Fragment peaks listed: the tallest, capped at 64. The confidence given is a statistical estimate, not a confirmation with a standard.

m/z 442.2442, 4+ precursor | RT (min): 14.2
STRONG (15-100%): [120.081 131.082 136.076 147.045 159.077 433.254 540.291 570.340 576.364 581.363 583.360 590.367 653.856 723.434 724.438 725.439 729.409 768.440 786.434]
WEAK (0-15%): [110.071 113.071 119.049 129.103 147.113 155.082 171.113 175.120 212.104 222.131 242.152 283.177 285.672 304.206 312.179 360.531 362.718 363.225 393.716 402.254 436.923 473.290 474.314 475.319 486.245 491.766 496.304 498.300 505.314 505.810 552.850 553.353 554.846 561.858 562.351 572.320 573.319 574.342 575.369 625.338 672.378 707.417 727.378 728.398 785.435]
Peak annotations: {"175.120": "y1", "312.179": "y2", "491.766": "y8²⁺", "540.291": "y9²⁺", "360.531": "y9³⁺", "625.338": "y11²⁺", "653.856": "y12²⁺", "242.152": "b3", "110.071": "imm(H)", "120.081": "imm(F)"}
Proposed peptide: AGLAFGGIPAGKREEHR
Assignment confidence: 0.99
Modified residues: none
Theoretical neutral mass: 1764.9383 Da
Mass error: +5.3 ppm
Intensity explained: 17%
Cleavages seen: 7 of 16
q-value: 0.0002
Organism: Acididesulfobacillus acetoxydans
Order not fixed by the main ion series: A1-L3, A4-F5, G7-I8, A10-E15

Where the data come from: The material is from Acididesulfobacillus acetoxydans. Cells sonicated, proteins reduced, alkylated, captured by protein aggregation capture, trypsin digested, C8 cleanup; nanoLC EASY-nLC1000 C18 50 min gradient, Orbitrap Exploris 480 DDA, MaxQuant LFQ. Recorded for this sample: strain: DSM 29876; material: cells; medium: anoxic basal medium with glycerol and yeast extract; time: mid-exponential phase; treatment: nitrate as electron acceptor (20 mM nitrate). The proteins were cleaved with trypsin. Recorded with HCD fragmentation (instrument: Orbitrap Exploris 480).